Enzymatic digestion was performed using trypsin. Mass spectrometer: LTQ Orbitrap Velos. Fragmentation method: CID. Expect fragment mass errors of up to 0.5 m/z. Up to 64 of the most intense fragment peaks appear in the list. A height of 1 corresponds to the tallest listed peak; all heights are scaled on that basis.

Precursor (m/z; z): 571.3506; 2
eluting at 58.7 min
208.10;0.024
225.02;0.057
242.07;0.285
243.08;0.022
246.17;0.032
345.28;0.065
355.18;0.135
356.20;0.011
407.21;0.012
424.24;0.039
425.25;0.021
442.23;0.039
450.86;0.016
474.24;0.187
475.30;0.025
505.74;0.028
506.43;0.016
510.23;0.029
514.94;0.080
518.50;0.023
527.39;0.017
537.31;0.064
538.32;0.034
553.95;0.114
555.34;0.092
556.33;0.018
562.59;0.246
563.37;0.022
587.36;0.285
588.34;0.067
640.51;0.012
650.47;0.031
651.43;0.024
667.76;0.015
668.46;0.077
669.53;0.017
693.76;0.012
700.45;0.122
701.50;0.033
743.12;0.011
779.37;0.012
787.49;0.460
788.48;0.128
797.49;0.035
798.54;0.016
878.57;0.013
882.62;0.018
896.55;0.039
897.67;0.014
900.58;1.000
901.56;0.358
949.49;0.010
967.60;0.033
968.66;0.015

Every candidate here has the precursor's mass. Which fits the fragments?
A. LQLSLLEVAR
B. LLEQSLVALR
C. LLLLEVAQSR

Pick A, LQLSLLEVAR. Compare the matched b and y ions: 17 for A, 3 for B and 3 for C.

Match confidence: 0.99
Assigned peaks: 900.58 -> y8, 787.49 -> y7, 901.56 -> y8+i, 242.07 -> b2, 587.36 -> y5, 562.59 -> precursor-H2O²⁺, 474.24 -> y4, 355.18 -> b3, 788.48 -> y7+i, 700.45 -> y6, 555.34 -> b5, 514.94 -> y9²⁺, 668.46 -> b6, 588.34 -> y5+i, 345.28 -> y3, 537.31 -> b5-H2O, 225.02 -> b2-NH3, 424.24 -> b4-H2O, 896.55 -> b8, 442.23 -> b4, 797.49 -> b7, 701.50 -> y6+i, 967.60 -> b9, 246.17 -> y2, 650.47 -> b6-H2O, 475.30 -> y4+i, 556.33 -> b5+i, 669.53 -> b6+i, 798.54 -> b7+i, 968.66 -> b9+i, 897.67 -> b8+i, 878.57 -> b8-H2O, 356.20 -> b3+i